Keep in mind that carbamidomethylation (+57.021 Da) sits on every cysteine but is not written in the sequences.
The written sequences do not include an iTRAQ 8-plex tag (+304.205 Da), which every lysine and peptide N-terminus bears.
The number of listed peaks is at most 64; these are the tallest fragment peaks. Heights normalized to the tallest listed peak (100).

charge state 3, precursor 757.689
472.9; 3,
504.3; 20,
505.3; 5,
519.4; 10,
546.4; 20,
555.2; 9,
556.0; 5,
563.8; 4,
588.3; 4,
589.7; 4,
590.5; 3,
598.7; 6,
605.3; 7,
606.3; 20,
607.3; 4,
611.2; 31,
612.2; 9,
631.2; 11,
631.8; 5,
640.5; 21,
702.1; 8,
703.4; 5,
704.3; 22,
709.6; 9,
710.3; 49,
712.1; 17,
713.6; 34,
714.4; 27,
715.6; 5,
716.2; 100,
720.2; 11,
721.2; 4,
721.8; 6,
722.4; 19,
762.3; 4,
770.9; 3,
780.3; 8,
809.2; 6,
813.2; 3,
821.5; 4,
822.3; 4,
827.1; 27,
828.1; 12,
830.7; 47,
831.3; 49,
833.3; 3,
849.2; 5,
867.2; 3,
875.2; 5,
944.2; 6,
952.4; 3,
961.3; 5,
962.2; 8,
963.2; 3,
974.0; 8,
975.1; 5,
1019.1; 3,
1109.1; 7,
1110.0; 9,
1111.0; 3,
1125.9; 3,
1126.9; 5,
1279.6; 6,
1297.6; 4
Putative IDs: {"TLSPGDSFSTFDTP[Oxidation]YCR": "70%"}
Observed mass: 2270.045 Da
Peak identities: b13 2+ 831.3, b11-H2O 2+ 713.6, y4 611.2, y6 827.1, b10-H2O 2+ 640.5, b8-H2O 2+ 546.4, b3 606.3, y5 712.1, y6 isotope 828.1, b2 519.4, y4 isotope 612.2, b8 2+ 555.2, b12 2+ 780.3, b10-H2O 1279.6, b4 703.4, b3-H2O 588.3, b3 isotope 607.3, b10 1297.6, y14 2+ 833.3

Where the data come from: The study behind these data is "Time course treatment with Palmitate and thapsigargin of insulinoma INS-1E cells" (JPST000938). Organism: Rattus rattus. Experimental condition: material: INS-1E insulinoma cells; strain: INS-1E. Enzyme: trypsin. Fragmentation by CID; spectra measured on LTQ Orbitrap Velos. Fragment m/z values are accurate only to about 0.5.